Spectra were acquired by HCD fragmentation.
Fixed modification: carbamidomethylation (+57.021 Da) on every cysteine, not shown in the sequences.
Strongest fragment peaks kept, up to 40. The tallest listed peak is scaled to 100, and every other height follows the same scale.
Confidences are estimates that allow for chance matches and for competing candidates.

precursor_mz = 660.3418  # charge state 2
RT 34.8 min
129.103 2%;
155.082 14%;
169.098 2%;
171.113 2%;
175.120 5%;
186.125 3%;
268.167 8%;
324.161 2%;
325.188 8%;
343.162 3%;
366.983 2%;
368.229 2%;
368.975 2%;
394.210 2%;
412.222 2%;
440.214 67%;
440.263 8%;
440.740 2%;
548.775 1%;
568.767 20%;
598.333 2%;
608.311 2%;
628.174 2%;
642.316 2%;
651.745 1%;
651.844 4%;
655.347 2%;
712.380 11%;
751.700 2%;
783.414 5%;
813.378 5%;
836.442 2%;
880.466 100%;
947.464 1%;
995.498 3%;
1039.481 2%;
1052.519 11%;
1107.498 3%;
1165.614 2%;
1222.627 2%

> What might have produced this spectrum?
PGLGDPAGGGTPPAR
Chance of being right: 0.99

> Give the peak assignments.
175.120 [y1] | 440.263 [y4] | 598.333 [y6] | 655.347 [y7] | 712.380 [y8] | 783.414 [y9] | 880.466 [y10] | 440.740 [y10^2] | 995.498 [y11] | 1052.519 [y12] | 1165.614 [y13] | 1222.627 [y14] | 155.082 [b2] | 268.167 [b3] | 325.188 [b4] | 440.214 [b5] | 608.311 [b7] | 412.222 [a5] | 169.098 [internal PA] | 171.113 [internal GL] | 343.162 [internal GLGD]

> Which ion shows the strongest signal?
The ion at m/z 880.466 is y10, corresponding to the last 10 residues (PAGGGTPPAR), charge 1+.